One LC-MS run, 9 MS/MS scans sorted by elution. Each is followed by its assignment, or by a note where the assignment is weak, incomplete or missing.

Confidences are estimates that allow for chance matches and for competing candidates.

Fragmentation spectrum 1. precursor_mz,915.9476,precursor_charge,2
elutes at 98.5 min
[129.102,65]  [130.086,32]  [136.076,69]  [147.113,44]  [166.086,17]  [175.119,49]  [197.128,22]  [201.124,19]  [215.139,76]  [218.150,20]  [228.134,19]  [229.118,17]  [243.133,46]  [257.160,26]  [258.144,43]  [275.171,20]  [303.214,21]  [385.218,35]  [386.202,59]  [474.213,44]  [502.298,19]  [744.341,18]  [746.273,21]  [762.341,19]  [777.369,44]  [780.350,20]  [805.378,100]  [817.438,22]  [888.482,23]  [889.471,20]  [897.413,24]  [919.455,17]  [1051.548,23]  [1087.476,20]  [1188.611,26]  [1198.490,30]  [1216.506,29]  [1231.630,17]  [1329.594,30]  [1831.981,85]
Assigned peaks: 215.139 -> a2 | 136.076 -> Imm-Y | 129.102 -> y1-H2O | 386.202 -> y3-NH3 | 243.133 -> b2 | 147.113 -> y1 | 258.144 -> y2-NH3 | 385.218 -> y3-H2O | 130.086 -> y1-NH3 | 1198.490 -> b11-H2O | 1329.594 -> b12 | 1216.506 -> b11 | 257.160 -> y2-H2O | 1188.611 -> y10 | 1051.548 -> y9 | 888.482 -> y8 | 817.438 -> y7 | 275.171 -> y2 | 780.350 -> b7 | 201.124 -> int(LD-CO) | 762.341 -> b7-H2O | 502.298 -> y4 | 228.134 -> int(VQ) | 229.118 -> int(LD)
Top candidate: ELLDN(deam)GHYASDIVQQK
Match probability: 90%
Precursor error: +0.6 ppm
Matched intensity: 60%
Bond coverage: 9 of 15
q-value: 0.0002
Species: Schistosoma mansoni

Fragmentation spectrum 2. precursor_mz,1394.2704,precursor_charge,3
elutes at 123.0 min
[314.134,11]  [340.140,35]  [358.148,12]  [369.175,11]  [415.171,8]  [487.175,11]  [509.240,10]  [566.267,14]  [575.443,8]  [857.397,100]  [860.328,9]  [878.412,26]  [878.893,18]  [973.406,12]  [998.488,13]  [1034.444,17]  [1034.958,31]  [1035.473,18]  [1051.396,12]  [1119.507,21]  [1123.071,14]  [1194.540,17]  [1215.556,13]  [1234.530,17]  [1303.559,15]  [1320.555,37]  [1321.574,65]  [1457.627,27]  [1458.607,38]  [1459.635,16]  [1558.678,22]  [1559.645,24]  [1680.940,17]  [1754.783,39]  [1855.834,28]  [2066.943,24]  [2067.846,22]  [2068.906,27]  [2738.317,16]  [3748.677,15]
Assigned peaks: 857.397 -> y7 | 1754.783 -> y15 | 1320.555 -> y11 | 340.140 -> b3-H2O | 1855.834 -> y16 | 1457.627 -> y12 | 1558.678 -> y13 | 1119.507 -> y9 | 1034.444 -> y18(2+) | 1303.559 -> y11-NH3 | 566.267 -> y5 | 1051.396 -> b10 | 358.148 -> b3 | 369.175 -> int(GPVD) | 314.134 -> int(PDT) | 509.240 -> y4 | 415.171 -> b4
Top candidate: GYHGFTSDADM(ox)LDASGTGPVDPDTPVTHSNFDYQGGNYR selected as M+3
Match probability: 75%
Close rivals: GYHGFTSDADMLDASGTGP(ox)VDPDTPVTHSNFDYQGGNYR selected as M+3, probability 15%
The doubt is over which residue is modified.

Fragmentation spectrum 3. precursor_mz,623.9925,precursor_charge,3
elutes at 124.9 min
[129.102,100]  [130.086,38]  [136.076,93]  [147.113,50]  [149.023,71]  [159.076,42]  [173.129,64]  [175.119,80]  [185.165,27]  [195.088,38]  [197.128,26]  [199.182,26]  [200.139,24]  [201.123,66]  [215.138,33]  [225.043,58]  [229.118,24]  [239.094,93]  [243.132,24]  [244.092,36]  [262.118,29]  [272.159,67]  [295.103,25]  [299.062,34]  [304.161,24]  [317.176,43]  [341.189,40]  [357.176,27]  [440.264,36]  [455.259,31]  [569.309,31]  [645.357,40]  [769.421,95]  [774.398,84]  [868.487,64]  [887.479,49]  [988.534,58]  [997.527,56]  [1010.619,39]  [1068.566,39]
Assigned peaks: 129.102 -> y1-H2O | 769.421 -> y7 | 272.159 -> b3 | 868.487 -> y8 | 997.527 -> y9 | 147.113 -> y1 | 159.076 -> b2 | 341.189 -> y3 | 1068.566 -> y10 | 130.086 -> y1-NH3 | 440.264 -> y4 | 569.309 -> y5
Top candidate: TGLIN(deam)GSGTAEVSLEVGHK
Match probability: 65%
Close rivals: TGLINGSGTAEVSLEVGHK selected as M+1, probability 25%
A deamidated peptide is hard to tell from a heavier isotope of the unmodified one.
Species: Schistosoma mansoni

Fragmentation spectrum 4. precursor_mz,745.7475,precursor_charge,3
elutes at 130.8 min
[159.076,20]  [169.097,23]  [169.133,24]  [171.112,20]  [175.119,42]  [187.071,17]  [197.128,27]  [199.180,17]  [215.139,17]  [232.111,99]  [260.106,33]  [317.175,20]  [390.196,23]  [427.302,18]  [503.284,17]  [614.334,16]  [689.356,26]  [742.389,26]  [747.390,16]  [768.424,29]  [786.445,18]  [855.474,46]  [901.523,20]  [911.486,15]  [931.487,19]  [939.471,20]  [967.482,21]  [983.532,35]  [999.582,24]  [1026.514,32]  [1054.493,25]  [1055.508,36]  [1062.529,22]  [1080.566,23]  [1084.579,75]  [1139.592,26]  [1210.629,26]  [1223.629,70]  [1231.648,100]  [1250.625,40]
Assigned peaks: 1223.629 -> y10 | 768.424 -> b7-NH3 | 931.487 -> y16-NH3(2+)
Top candidate: KINSIQTLLPALELC(cam)HQQK selected as M+1
Match probability: 10%
Close rivals: KIN(deam)SIQTLLPALELC(cam)HQQK, probability 10%; QLQALASGDELSRRLTALHR, probability 10%; another sequence or form, probability 70%

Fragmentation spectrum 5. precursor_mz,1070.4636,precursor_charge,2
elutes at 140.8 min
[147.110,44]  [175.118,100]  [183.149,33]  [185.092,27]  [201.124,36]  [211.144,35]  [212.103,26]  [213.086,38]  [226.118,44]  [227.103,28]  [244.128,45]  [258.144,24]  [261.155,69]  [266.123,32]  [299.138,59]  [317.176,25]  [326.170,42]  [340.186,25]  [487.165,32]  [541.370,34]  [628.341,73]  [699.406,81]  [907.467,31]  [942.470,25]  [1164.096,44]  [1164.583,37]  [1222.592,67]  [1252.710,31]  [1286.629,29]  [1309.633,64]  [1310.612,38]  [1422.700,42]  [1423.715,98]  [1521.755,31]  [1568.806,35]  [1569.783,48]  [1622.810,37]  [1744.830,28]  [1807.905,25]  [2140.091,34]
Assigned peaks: 1423.715 -> y11+i | 699.406 -> y6 | 261.155 -> y2 | 299.138 -> a2 | 244.128 -> y2-NH3 | 1422.700 -> y11
Top candidate: YYTC(cam)EM(ox)FWNEPDLINK selected as M+1
Match probability: 50%
Close rivals: another sequence or form, probability 50%

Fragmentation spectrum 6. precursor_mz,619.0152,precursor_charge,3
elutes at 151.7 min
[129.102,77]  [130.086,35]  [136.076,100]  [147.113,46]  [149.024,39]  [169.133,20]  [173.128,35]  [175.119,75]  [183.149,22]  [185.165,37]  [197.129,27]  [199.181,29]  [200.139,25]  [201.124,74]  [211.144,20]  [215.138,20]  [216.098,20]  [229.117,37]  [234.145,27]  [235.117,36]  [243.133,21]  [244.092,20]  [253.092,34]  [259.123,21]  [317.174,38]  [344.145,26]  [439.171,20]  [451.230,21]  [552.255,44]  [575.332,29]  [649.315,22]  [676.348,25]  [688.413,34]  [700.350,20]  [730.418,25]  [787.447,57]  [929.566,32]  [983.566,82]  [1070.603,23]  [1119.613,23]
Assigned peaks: 136.076 -> Imm-Y | 129.102 -> y1-H2O | 147.113 -> y1 | 130.086 -> y1-NH3 | 688.413 -> b6 | 575.332 -> b5 | 234.145 -> y2 | 197.129 -> b2 | 344.145 -> int(LDD) | 676.348 -> y6 | 215.138 -> y4-NH3(2+) | 169.133 -> a2
Top candidate: VPQHILVNYLDDLVSK selected as M+2
Match probability: 85%
Close rivals: another sequence or form, probability 15%
Matched intensity: 33%
Bond coverage: 6 of 15
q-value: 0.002
Species: Schistosoma mansoni

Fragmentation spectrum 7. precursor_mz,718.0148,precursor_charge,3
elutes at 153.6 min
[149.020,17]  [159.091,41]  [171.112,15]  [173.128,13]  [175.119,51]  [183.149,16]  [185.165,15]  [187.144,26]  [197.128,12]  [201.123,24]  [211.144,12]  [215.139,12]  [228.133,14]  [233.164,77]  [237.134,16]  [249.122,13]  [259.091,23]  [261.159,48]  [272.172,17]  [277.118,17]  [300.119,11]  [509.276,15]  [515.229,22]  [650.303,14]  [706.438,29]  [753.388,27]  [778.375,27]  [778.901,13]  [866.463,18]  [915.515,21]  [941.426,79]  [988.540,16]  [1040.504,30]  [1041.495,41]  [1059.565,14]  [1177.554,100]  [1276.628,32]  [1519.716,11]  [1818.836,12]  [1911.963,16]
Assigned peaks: 1177.554 -> y9 | 941.426 -> y7 | 233.164 -> a2 | 175.119 -> y1 | 261.159 -> b2 | 159.091 -> Imm-W | 1276.628 -> y10 | 1040.504 -> y8 | 778.375 -> y6 | 272.172 -> y2 | 237.134 -> int(VH) | 650.303 -> y5 | 1818.836 -> y15 | 1519.716 -> y12 | 300.119 -> int(PSD)
Top candidate: LFAPSDGWVHVYQC(cam)AFPR selected as M+2
Match probability: 99%
Matched intensity: 55%
Bond coverage: 11 of 17
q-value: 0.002
Species: Schistosoma mansoni

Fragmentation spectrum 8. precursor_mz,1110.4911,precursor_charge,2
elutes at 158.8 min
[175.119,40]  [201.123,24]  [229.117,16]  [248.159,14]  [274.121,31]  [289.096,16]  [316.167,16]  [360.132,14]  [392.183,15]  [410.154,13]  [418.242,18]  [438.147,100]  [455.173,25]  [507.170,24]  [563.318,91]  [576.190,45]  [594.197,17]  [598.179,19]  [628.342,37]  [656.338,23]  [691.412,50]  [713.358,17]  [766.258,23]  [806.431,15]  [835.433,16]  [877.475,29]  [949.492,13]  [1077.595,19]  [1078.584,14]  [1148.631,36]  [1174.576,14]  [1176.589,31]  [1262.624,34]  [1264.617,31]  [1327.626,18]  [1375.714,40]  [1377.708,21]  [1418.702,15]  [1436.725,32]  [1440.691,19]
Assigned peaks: 438.147 -> b3 | 563.318 -> y5 | 691.412 -> y6 | 1148.631 -> y11 | 1436.725 -> y13 | 877.475 -> y8 | 455.173 -> int(FFC(cam)) | 201.123 -> int(SL) | 507.170 -> int(C(cam)SVC(cam)) | 1077.595 -> y10 | 598.179 -> b4 | 316.167 -> int(PFA) | 289.096 -> int(C(cam)Q) | 1418.702 -> y13-H2O | 248.159 -> y2 | 360.132 -> int(C(cam)QA) | 410.154 -> a3
Top candidate: C(pyrocam)FFC(cam)SVC(cam)QASLADKPFATK
Match probability: 70%
Close rivals: another sequence or form, probability 30%

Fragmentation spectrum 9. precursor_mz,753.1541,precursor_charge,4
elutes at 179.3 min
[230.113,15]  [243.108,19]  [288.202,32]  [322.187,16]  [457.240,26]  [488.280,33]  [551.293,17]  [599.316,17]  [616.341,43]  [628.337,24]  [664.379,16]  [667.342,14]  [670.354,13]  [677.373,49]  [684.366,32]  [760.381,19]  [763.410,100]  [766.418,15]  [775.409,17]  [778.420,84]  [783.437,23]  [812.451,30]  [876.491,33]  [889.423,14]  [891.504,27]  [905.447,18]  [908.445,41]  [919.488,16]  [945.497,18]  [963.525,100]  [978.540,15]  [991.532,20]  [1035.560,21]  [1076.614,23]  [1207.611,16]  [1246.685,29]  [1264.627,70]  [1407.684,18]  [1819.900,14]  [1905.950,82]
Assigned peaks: 963.525 -> y8 | 763.410 -> y6 | 616.341 -> y5 | 908.445 -> b9 | 876.491 -> y7 | 488.280 -> y4 | 288.202 -> y2 | 1076.614 -> y9 | 1407.684 -> b13 | 551.293 -> b6 | 775.409 -> b8-H2O | 599.316 -> y5-NH3 | 322.187 -> int(LAH) | 664.379 -> b7 | 230.113 -> b3
Top candidate: AGTLAHLEDLRDDKLN(deam)GIISLFQAEIR
Match probability: 85%
Close rivals: another sequence or form, probability 15%
Precursor error: -1.9 ppm
Matched intensity: 42%
Bond coverage: 12 of 26

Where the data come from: In terms of species, the sample is from Schistosoma mansoni. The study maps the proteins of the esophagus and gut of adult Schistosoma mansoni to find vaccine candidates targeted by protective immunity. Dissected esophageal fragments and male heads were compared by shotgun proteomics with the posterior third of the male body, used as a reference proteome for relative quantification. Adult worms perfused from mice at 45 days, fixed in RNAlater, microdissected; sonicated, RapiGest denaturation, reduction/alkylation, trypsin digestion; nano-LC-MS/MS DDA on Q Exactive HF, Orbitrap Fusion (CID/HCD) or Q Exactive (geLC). Conditions of this sample: material: male posterior third (back end); time: adult, 45 days after mouse infection; sex: male. Proteolysis was carried out with trypsin.